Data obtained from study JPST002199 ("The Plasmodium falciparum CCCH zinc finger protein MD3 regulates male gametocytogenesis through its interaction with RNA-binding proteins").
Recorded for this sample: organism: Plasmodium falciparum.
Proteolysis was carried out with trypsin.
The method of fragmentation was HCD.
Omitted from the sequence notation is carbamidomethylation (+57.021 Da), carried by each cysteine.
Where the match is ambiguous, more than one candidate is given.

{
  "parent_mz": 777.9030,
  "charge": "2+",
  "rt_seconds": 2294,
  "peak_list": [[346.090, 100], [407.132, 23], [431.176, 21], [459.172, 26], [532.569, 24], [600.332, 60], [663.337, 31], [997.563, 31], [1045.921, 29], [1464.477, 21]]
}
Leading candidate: DDDLVIGNIPELNK, probability 0.90
PTMs: none
Molecular formula: C67H111N17O25
Share of listed intensity explained: 65%
Backbone bonds with an ion: 4 of 13
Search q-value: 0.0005
Neutral mass: 1553.791 Da
Peak identities:
346.090,b(3)
600.332,y(5)
997.563,y(9)
459.172,b(4)
431.176,a(4)